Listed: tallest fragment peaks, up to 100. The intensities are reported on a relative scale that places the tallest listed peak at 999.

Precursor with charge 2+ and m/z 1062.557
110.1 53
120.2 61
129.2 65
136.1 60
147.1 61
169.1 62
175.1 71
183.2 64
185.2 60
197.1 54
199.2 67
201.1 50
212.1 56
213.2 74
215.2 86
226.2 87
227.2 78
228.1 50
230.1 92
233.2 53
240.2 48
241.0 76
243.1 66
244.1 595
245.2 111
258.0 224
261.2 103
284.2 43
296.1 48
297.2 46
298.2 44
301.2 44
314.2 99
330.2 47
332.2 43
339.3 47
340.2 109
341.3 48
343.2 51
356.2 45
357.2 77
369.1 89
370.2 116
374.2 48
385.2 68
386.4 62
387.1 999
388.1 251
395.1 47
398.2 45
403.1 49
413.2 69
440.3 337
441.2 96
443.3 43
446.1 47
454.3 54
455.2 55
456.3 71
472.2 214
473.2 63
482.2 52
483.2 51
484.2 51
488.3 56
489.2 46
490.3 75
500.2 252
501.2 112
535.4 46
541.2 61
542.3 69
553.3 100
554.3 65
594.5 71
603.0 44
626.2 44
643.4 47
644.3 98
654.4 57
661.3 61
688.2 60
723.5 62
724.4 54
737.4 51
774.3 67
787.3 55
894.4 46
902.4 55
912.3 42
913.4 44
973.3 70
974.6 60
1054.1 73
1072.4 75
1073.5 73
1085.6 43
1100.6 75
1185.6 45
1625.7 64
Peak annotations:
m/z 129.2: y1-H2O
m/z 147.1: y1
m/z 226.2: y2-H2O
m/z 230.1: a2
m/z 240.2: b2-H2O
m/z 244.1: y2
m/z 258.0: b2
m/z 343.2: y3
m/z 369.1: b3-H2O
m/z 387.1: b3
m/z 388.1: b3 isotope
m/z 440.3: y4
m/z 441.2: y4 isotope
m/z 472.2: a4
m/z 482.2: b4-H2O
m/z 500.2: b4
m/z 501.2: b4 isotope
m/z 535.4: y5-H2O
m/z 553.3: y5
m/z 723.5: y7
m/z 894.4: b8-H2O
Ranking:
1. C[+57.0215]PELPDTVQFVDAVIPVPK (99%)
Modifications: carbamidomethylation on C1 | Molecular formula: C97H154N22O29S | Bond coverage: 9 of 18 | Protein: ribonuclease H (SPN3US_0207, G5DEV0) | Taxon: Salmonella phage | Measured neutral mass: 2123.099 Da | Order not shown by the fragments: C1-P2, P5-D12, A13-V14

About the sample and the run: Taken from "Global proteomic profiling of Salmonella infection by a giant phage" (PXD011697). Taxonomy: Salmonella phage SPN3US. The sample: material: cells; medium: M9CA medium with glucose. The protease used was trypsin. Tandem mass spectra were obtained on Orbitrap Fusion Lumos. Fragments were measured at unit resolution, so match them within 0.5 m/z.